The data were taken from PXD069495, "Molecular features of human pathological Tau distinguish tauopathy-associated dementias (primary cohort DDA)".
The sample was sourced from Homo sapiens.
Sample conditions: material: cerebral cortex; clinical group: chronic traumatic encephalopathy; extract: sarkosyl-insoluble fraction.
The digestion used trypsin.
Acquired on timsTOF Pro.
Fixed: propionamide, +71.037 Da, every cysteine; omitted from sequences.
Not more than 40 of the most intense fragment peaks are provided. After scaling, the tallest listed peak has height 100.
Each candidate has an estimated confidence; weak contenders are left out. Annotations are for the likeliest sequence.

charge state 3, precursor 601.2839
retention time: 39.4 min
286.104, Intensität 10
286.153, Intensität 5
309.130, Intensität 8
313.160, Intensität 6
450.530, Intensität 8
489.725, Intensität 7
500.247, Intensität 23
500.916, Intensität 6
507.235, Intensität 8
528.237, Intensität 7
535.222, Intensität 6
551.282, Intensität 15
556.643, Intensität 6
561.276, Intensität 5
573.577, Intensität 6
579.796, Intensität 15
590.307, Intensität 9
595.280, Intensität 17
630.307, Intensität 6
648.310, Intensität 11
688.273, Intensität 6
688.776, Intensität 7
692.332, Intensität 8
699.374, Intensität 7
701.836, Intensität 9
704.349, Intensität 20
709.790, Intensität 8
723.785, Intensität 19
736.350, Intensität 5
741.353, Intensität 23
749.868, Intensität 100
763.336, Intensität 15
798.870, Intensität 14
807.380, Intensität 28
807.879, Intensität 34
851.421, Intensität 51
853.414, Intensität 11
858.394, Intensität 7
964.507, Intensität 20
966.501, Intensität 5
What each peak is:
749.868: y(12) 2+
851.421: y(6)
807.879: y(13) 2+ isotope
807.380: y(13) 2+
741.353: y(12)-NH3 2+
500.247: y(12) 3+
704.349: y(5)
964.507: y(7)
595.280: precursor-H2O 3+
551.282: y(8) 2+
579.796: y(9) 2+
798.870: y(13)-NH3 2+
648.310: int. PENGHI
286.104: b(3)-H2O
590.307: y(4)
309.130: int. NGH
692.332: y(11)-H2O 2+
535.222: int. PENGH
286.153: y(2)-NH3
Peptide candidates: {"STDPENGHIFNCIQR": "99%"}
Chemical formula: C75H116N24O26S; Bond coverage: 8 of 14; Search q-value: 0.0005; Taxon: Homo sapiens; Observed mass: 1800.830 Da; Stretches of unproven order: S1-T2, P4-N6, C12-R15